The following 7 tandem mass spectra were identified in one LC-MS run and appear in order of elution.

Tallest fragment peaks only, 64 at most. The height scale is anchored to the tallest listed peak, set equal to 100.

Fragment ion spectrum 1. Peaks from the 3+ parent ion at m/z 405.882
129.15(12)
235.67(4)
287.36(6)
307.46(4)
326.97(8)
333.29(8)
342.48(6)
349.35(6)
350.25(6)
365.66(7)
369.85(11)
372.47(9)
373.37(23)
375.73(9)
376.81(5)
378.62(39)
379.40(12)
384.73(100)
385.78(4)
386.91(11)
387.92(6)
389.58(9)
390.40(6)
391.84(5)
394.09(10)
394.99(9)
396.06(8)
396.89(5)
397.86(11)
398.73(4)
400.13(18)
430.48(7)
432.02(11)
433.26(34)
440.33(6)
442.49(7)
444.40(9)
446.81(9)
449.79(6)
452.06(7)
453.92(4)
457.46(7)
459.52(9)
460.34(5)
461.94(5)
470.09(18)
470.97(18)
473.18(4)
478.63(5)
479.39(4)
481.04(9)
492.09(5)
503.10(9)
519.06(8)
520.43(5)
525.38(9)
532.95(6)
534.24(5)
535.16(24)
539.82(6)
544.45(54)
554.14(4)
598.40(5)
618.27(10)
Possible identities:
  M[Oxidation]KENVKHWK, probability 95%
Calculated mass: 1214.6230 Da; Matched intensity: 18%; Residues the ladder does not order: M1-V5, W8-K9
Identified fragments:
333.29 y(2)
470.09 y(3)
598.40 y(4)
618.27 b(5)
129.15 y(1)-H2O
433.26 b(7)-H2O^2
535.16 y(8)^2 or b(8)^2
400.13 precursor-H2O^3

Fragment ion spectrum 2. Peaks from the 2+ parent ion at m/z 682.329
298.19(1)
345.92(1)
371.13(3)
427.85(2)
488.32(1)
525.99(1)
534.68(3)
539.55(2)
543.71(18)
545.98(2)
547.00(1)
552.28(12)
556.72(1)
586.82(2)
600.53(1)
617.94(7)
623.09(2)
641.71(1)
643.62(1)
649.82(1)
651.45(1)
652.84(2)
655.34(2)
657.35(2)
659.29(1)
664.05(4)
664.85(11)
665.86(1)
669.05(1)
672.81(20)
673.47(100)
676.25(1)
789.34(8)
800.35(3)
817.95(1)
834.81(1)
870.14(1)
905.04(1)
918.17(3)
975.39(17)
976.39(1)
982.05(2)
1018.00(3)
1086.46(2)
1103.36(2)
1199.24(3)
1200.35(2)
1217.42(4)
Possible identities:
  EMQGENESLKAK, probability 99%
Calculated mass: 1362.6449 Da; Matched intensity: 70%; Residues the ladder does not order: N6-L9, K10-K12
Identified fragments:
789.34 y(7)
918.17 y(8)
975.39 y(9)
1103.36 y(10)
552.28 y(10)^2
617.94 y(11)^2
1018.00 b(9)
657.35 y(6)-H2O
371.13 b(3)-H2O
427.85 b(4)-H2O
800.35 b(7)-H2O
1199.24 b(11)-H2O
543.71 y(10)-H2O^2 or y(10)-NH3^2
673.47 precursor-H2O^2
976.39 y(9) M+1

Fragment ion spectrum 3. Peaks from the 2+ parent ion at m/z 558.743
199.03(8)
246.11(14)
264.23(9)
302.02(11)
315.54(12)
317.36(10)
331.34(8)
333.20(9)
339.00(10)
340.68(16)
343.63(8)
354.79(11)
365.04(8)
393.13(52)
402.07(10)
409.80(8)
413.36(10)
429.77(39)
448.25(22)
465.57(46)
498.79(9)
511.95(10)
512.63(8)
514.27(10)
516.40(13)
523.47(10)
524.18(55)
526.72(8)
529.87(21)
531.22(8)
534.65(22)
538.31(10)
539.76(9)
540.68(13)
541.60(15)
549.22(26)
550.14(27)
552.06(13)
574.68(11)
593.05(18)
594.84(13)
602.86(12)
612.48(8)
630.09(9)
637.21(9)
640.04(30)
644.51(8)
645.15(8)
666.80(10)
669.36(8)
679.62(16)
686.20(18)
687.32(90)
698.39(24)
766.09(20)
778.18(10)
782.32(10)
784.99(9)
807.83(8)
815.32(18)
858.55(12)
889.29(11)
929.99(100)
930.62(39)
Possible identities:
  SVDQYMM[Oxidation]AR, probability 95%
  SVDQYM[Oxidation]MAR, probability 5%
The site of the modification is ambiguous.
Calculated mass: 1115.4740 Da; Matched intensity: 36%; Residues the ladder does not order: S1-V2, A8-R9
Identified fragments (best match):
246.11 y(2)
393.13 y(3)
524.18 y(4)
687.32 y(5)
815.32 y(6)
929.99 y(7)
465.57 y(7)^2
302.02 b(3)
593.05 b(5)
669.36 y(5)-H2O

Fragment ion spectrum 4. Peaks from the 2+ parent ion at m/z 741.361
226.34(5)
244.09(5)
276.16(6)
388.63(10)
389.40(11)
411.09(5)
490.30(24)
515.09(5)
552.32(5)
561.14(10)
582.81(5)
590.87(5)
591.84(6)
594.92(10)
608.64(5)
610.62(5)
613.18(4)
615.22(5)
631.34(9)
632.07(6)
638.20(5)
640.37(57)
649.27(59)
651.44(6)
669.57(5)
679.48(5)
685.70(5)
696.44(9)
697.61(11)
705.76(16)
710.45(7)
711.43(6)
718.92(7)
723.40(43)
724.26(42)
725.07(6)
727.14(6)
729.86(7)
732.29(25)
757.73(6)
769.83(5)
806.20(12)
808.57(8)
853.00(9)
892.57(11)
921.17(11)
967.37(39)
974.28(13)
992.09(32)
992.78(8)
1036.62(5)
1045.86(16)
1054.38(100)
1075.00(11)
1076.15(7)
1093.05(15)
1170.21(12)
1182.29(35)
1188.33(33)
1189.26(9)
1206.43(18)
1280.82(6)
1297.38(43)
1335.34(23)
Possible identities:
  AIDQSNEYATIEK, probability 99%
Calculated mass: 1480.7046 Da; Matched intensity: 65%; Residues the ladder does not order: T10-I11
Identified fragments:
276.16 y(2)
490.30 y(4)
561.14 y(5)
724.26 y(6)
853.00 y(7)
967.37 y(8)
1054.38 y(9)
1182.29 y(10)
591.84 y(10)^2
1297.38 y(11)
649.27 y(11)^2
705.76 y(12)^2
515.09 b(5)
921.17 b(8)
992.09 b(9)
1206.43 b(11)
1335.34 b(12)
640.37 y(11)-H2O^2
411.09 b(4)-NH3
974.28 b(9)-H2O
1188.33 b(11)-H2O
732.29 precursor-H2O^2
725.07 y(6) M+1
1189.26 b(11)-H2O M+1

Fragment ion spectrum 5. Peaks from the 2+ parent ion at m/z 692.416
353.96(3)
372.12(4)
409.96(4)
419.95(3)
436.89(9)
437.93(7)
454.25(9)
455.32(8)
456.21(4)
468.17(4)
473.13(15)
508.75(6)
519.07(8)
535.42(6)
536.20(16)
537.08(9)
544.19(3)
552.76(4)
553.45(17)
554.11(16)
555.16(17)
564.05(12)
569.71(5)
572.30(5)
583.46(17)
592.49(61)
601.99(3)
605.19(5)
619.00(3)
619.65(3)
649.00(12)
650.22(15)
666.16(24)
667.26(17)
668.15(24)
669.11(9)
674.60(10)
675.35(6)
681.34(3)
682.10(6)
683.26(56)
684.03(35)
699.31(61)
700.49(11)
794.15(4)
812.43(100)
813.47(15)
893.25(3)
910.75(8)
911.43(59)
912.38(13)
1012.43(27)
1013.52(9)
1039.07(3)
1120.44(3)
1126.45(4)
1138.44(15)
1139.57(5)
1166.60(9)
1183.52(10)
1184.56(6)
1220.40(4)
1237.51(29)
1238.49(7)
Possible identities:
  SLGNTVLPEKVVK, probability 99%
Calculated mass: 1382.8133 Da; Matched intensity: 67%; Residues the ladder does not order: P8-V11
Identified fragments:
699.31 y(6)
812.43 y(7)
911.43 y(8)
1012.43 y(9)
1126.45 y(10)
1183.52 y(11)
592.49 y(11)^2
649.00 y(12)^2
372.12 b(4)
1138.44 b(11)
1237.51 b(12)
681.34 y(6)-H2O
1166.60 y(11)-NH3
353.96 b(4)-H2O
554.11 b(6)-H2O
555.16 b(6)-NH3
668.15 b(7)-NH3
893.25 b(9)-H2O
1120.44 b(11)-H2O
544.19 a(6)
473.13 b(5) or y(4)
683.26 precursor-H2O^2
669.11 b(7)-NH3 M+1
700.49 y(6) M+1
813.47 y(7) M+1
912.38 y(8) M+1
1013.52 y(9) M+1
1139.57 b(11) M+1
1184.56 y(11) M+1
1238.49 b(12) M+1

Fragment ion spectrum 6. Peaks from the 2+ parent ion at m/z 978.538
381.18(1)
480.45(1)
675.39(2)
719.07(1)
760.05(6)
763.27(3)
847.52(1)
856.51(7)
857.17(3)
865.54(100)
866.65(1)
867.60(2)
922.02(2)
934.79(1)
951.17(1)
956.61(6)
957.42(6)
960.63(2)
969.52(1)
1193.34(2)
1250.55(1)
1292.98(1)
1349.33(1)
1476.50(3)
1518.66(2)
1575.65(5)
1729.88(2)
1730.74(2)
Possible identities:
  IIPNPEGNRTTPSVVSFK, probability 90%
Calculated mass: 1955.0476 Da; Matched intensity: 80%; Residues the ladder does not order: P3-N4, P5-T11, P12-V14, S16-K18
Identified fragments:
381.18 y(3)
763.27 y(7)
1518.66 y(14)
760.05 y(14)^2
1729.88 y(16)
865.54 y(16)^2
922.02 y(17)^2
1193.34 b(11)
1476.50 b(14)
1575.65 b(15)
856.51 y(16)-H2O^2
1730.74 y(16) M+1

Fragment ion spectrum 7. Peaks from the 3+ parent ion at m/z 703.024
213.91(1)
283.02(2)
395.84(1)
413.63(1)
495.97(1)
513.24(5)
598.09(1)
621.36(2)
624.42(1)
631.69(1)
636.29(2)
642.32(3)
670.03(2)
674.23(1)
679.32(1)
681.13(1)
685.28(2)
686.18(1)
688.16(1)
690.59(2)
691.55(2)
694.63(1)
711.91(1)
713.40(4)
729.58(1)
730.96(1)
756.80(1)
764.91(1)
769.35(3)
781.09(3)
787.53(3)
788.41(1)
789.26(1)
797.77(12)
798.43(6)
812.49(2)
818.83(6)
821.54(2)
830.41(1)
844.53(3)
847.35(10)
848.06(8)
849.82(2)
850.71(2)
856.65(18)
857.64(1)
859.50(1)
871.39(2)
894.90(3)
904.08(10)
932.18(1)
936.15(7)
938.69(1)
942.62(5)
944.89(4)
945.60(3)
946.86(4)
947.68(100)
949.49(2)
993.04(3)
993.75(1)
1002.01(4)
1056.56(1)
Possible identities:
  NVSLVGDFTEWKPVEMQK, probability 90%
Calculated mass: 2106.0456 Da; Matched intensity: 52%; Residues the ladder does not order: N1-V2, F8-K18
Identified fragments:
769.35 y(12)^2
797.77 y(13)^2
847.35 y(14)^2
904.08 y(15)^2
947.68 y(16)^2
513.24 b(5)
685.28 b(7)
713.40 y(6)-H2O
686.18 b(7) M+1

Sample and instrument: The sample is from Trichococcus patagoniensis. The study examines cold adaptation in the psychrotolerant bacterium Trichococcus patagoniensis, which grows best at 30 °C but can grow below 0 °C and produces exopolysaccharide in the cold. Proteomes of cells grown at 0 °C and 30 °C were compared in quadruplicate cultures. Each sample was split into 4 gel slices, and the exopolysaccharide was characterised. Experimental condition: strain: DSM 18806T; material: cells; treatment: growth at 30 °C; extract: French press lysate, in-gel tryptic digest; fraction: gel slice a. Protein digestion was performed with trypsin. Setup: LTQ Orbitrap, CID. Fragment masses are of low resolution, good to about 0.5 m/z.